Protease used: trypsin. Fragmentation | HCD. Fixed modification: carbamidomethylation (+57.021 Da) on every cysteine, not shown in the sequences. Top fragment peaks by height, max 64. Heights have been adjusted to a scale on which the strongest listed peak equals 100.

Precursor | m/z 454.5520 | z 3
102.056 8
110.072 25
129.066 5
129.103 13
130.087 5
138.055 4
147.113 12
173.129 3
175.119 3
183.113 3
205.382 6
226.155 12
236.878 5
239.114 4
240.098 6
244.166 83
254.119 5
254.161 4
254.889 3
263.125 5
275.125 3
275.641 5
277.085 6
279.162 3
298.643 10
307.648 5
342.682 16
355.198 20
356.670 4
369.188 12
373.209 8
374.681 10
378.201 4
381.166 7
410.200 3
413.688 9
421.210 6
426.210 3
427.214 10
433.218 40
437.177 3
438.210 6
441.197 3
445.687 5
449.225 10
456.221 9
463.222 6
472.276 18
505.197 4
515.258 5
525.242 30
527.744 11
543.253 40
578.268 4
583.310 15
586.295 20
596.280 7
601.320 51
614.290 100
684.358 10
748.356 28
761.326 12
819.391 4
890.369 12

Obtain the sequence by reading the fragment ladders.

The neutral mass calculated from the precursor m/z 454.5520 and charge 3+ is 1360.634 Da.

From a start of water plus a proton (19.018), the y ions read from the C-terminal end:
y1 147.113: +128.095 = K
y2 244.166: +97.053 = P
y3 373.209: +129.043 = E
y4 472.276: +99.067 = V
y5 601.320: +129.044 = E
y6 748.356: +147.036 = M(+15.99)
y7 819.391: +71.035 = A
Interval from the last y ion to the full peptide (MH+): 542.25 = a gap (residues unknown)

b ladder, read from the N-terminal end, beginning with a proton (1.007):
b2 254.161: +253.154 = a gap that may be P + R (this step gives no order)
b3 369.188: +115.027 = D
b4 456.221: +87.033 = S
b5 543.253: +87.032 = S
b6 614.290: +71.037 = A
b7 761.326: +147.036 = M(+15.99)
b8 890.369: +129.043 = E

Result: {253.154}DSSAM[Oxidation]EVEPK, incomplete where a mass is shown.

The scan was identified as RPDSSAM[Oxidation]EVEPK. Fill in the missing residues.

RP accounts for the 253.154 gap (calc. 253.154).
The whole peptide comes to 1360.629 Da, against 1360.634 measured.

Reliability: confident, 99%
Peaks accounted for:
614.29 → b(6)
244.17 → y(2)
601.32 → y(5)
433.22 → prec-CH4SO^3+
543.25 → b(5)
525.24 → b(5)-H2O
748.36 → y(6)
355.20 → y(3)-H2O
586.30 → a(6)
472.28 → y(4)
342.68 → y(6)-CH4SO^2+
583.31 → y(5)-H2O
129.10 → y(1)-H2O
890.37 → b(8)
369.19 → b(3)
226.16 → y(2)-H2O
147.11 → y(1)
761.33 → b(7)
298.64 → b(6)-H2O^2+
374.68 → y(6)^2+
684.36 → y(6)-CH4SO
456.22 → b(4)
102.06 → E immonium
373.21 → y(3)
381.17 → b(7)^2+
596.28 → b(6)-H2O
277.09 → int M[Oxidation]E
438.21 → b(4)-H2O
515.26 → a(5)
307.65 → b(6)^2+
445.69 → b(8)^2+
263.13 → b(5)-H2O^2+
130.09 → y(1)-NH3
819.39 → y(7)
254.16 → b(2)
378.20 → y(7)-CH4SO^2+
505.20 → int M[Oxidation]EVE
410.20 → y(7)^2+
437.18 → b(8)-NH3^2+